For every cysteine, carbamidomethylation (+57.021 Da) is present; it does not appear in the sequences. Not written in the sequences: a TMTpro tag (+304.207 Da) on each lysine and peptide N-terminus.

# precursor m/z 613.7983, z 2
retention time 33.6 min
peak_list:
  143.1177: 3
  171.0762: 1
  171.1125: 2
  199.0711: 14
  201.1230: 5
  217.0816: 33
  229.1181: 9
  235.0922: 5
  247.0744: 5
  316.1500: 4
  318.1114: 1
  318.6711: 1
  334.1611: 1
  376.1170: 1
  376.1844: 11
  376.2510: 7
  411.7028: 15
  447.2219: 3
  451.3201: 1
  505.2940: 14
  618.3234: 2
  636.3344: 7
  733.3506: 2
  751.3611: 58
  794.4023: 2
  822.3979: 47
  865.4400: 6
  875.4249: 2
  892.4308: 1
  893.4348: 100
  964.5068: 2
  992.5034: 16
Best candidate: AEMDAAVES, 99%
Mass error: -0.1 ppm
Explained intensity: 88%
Bond coverage: 7 of 8
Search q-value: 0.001
Taxon: Mus musculus
Specificity: one end was not made by the enzyme
Order taken from the database: E8-S9
What each peak is:
ion	m/z
AV-CO internal	143.1177
AV internal	171.1125
VE-CO internal	201.1230
y2-H2O+	217.0816
VE internal	229.1181
y2+	235.0922
MD internal	247.0744
y3-H2O+	316.1500
MDA internal	318.1114
y3+	334.1611
EMD internal	376.1170
b1+	376.2510
b2+	505.2940
b3-H2O+	618.3234
b3+	636.3344
b4-H2O+	733.3506
b4+	751.3611
a5+	794.4023
b5+	822.3979
a6+	865.4400
b6-H2O+	875.4249
b6+	893.4348
a7+	964.5068
b7+	992.5034

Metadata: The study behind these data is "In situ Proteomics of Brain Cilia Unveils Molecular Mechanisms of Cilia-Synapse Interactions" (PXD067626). Organism of origin: Mus musculus. Recorded for this sample: extract: streptavidin-enriched biotinylated proteins; fraction: fraction 1. Protease used: trypsin. Precursors were fragmented using HCD.